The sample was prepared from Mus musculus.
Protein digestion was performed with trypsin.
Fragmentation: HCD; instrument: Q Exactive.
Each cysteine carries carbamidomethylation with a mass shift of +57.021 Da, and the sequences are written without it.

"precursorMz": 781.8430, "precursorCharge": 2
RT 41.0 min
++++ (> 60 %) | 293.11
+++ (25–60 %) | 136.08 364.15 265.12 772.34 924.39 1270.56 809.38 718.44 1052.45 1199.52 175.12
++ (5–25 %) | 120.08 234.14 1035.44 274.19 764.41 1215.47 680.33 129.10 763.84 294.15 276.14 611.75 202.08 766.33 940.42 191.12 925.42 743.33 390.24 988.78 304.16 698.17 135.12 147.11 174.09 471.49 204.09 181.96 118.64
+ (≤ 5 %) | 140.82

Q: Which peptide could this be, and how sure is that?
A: YEAFQDETFQER 99%

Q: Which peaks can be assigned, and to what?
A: [(175.12, "y(1)"), (304.16, "y(2)"), (680.33, "y(5)"), (809.38, "y(6)"), (924.39, "y(7)"), (1052.45, "y(8)"), (1199.52, "y(9)"), (1270.56, "y(10)"), (293.11, "b(2)"), (364.15, "b(3)"), (1035.44, "y(8)-NH3"), (265.12, "a(2)"), (276.14, "int FQ"), (120.08, "imm F"), (136.08, "imm Y")]

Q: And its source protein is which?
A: Hephaestin (Heph, Q9Z0Z4), residues 433 to 444.

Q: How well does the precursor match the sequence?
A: Calc. m/z 781.8415, error +1.9 ppm.

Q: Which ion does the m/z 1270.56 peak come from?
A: m/z 1270.56 is labelled y(10), which refers to the last 10 residues (AFQDETFQER), charge 1+.

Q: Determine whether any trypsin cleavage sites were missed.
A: No missed sites.